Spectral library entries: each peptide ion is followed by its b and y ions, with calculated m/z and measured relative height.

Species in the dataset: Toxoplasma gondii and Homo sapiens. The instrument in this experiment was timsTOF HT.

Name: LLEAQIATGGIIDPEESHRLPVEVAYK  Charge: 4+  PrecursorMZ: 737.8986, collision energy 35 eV
310.18 40 y(2)
714.39 65 y(12)(2+)
778.91 39 y(13)(2+)
827.43 100 y(14)(2+)
884.95 77 y(15)(2+)
941.49 40 y(16)(2+)
954.53 36 b(10)
998.03 48 y(17)(2+)

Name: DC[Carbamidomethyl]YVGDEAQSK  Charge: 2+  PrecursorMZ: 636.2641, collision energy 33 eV
362.20 60 y(3)
439.13 91 b(3)
562.28 80 y(5)
677.31 44 y(6)
734.33 47 y(7)
833.40 100 y(8)
996.46 76 y(9)

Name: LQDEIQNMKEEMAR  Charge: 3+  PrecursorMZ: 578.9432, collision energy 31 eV
357.18 25 b(3)
377.20 24 y(3)
504.73 28 y(8)(2+)
506.24 31 y(4)
568.76 36 y(9)(2+)
625.30 55 y(10)(2+)
635.28 29 y(5)
689.83 24 y(11)(2+)
747.34 27 y(12)(2+)
763.38 45 y(6)
811.37 25 y(13)(2+)
894.42 100 y(7)
1008.46 29 y(8)
1136.52 25 y(9)
1249.60 23 y(10)

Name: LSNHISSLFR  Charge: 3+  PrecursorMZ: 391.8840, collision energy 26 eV
305.17 100 y(5)(2+)
322.19 31 y(2)
430.24 53 y(7)(2+)
435.27 34 y(3)
452.23 42 b(4)
487.26 33 y(8)(2+)
522.30 42 y(4)
530.78 45 y(9)(2+)
565.31 29 b(5)
609.34 79 y(5)
722.42 61 y(6)
859.48 53 y(7)

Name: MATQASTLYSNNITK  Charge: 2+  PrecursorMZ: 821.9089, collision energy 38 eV
248.16 73 y(2)
432.19 100 b(4)
503.23 73 b(5)
589.33 65 y(5)
676.36 47 y(6)
804.39 67 b(8)
839.43 49 y(7)
952.51 76 y(8)
1053.56 51 y(9)
1140.59 59 y(10)
1211.63 73 y(11)
1440.73 65 y(13)

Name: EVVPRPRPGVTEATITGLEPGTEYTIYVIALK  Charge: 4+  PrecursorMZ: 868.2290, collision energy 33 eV
331.23 59 y(3)
543.39 56 y(5)
734.41 42 y(13)(2+)
798.93 53 y(14)(2+)
801.95 56 b(15)(2+)
852.48 54 b(16)(2+)
880.99 78 b(17)(2+)
920.58 63 y(8)
937.53 100 b(18)(2+)
1002.05 93 b(19)(2+)

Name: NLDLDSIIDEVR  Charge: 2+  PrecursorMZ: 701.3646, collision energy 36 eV
343.16 68 b(3)
518.26 85 y(4)
571.27 100 b(5)
744.43 80 y(6)
831.46 53 y(7)
946.48 58 y(8)
1059.57 54 y(9)